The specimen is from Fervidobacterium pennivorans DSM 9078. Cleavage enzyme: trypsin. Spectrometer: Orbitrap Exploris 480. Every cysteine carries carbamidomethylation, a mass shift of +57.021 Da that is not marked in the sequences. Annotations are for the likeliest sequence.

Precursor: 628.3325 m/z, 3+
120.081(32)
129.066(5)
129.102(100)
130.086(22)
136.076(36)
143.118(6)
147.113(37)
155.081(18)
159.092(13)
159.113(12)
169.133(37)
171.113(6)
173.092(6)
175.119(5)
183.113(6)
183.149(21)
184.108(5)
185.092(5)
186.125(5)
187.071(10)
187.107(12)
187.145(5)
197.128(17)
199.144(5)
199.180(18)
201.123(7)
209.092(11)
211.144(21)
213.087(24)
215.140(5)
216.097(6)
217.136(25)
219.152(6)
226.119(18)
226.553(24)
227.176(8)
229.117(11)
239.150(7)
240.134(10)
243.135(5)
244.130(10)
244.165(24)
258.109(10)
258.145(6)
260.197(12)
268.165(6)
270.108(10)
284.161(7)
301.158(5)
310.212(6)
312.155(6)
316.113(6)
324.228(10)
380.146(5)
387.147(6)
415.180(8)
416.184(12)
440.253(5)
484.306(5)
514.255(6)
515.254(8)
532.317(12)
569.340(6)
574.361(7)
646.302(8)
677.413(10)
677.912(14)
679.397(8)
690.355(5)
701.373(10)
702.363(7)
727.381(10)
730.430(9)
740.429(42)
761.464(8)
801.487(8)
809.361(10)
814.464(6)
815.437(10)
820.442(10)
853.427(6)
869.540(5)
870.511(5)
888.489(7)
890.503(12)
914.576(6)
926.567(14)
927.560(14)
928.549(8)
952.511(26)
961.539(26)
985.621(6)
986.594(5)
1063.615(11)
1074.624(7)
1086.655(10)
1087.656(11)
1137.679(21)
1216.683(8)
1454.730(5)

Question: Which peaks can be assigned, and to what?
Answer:
129.10  y1-H2O
130.09  y1-NH3
136.08  Y immonium
147.11  y1
187.15  y3²⁺
226.12  b2-H2O
244.13  b2
260.20  y2
484.31  y4-H2O
514.26  b5-NH3
646.30  b6
727.38  y12²⁺
761.46  y6
809.36  b7
820.44  y14²⁺
890.50  y7
961.54  y8
1074.62  y9

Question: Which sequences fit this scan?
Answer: {"DKSVTDYIAEMKELLK": "near certain"}

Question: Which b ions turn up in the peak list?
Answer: b2, b6 and b7.

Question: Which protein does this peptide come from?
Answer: Imidazolonepropionase (Ferpe_0043, H9U9L2), residues 180 to 195.